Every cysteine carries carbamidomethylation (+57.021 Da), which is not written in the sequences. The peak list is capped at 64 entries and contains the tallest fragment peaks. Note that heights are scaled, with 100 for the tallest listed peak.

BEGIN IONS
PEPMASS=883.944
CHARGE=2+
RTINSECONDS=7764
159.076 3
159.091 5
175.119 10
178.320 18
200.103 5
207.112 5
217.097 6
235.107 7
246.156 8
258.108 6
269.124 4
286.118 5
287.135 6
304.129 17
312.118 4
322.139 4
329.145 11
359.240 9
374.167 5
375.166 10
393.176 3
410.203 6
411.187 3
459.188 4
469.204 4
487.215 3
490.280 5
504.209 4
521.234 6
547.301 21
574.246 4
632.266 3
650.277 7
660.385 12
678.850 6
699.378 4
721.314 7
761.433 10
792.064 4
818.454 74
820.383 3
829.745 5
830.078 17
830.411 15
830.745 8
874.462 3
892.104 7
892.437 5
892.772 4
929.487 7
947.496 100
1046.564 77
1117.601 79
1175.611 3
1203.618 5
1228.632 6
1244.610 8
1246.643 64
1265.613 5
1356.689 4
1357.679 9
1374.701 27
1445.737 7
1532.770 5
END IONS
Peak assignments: 947.496 [y9] | 1117.601 [y11] | 1046.564 [y10] | 818.454 [y8] | 1246.643 [y12] | 1374.701 [y13] | 547.301 [y5] | 304.129 [b3-H2O] | 660.385 [y6] | 329.145 [internal AQE] | 375.166 [b4-H2O] | 175.119 [y1] | 761.433 [y7] | 1357.679 [y13-NH3] | 359.240 [y3] | 246.156 [y2] | 929.487 [y9-H2O] | 721.314 [b7] | 235.107 [b2] | 1445.737 [y14] | 650.277 [b6] | 258.108 [internal QE] | 678.850 [y13-H2O²⁺] | 1228.632 [y12-H2O] | 521.234 [b5] | 287.135 [internal SAQ] | 217.097 [b2-H2O] | 490.280 [y4] | 200.103 [internal AQ] | 207.112 [a2] | 1532.770 [y15] | 374.167 [internal SSAQ] | 322.139 [b3] | 504.209 [b5-NH3] | 1356.689 [y13-H2O] | 269.124 [internal SAQ-H2O] | 159.076 [internal SA] | 820.383 [b8] | 632.266 [b6-H2O] | 393.176 [b4]
Potential peptides:
#1 FSSAQEAVEGTLGMLAR (very strong)
PTMs: none
Elemental formula: C75H123N21O26S
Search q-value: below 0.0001
Measured neutral mass: 1765.873 Da

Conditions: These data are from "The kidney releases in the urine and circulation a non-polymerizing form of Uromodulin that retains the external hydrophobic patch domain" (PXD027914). Conditions of this sample: organism: Homo sapiens; method: Orbitrap Fusion Lumos, trypsin digest, EThcD. Enzyme: trypsin. Tandem mass spectra were obtained by HCD.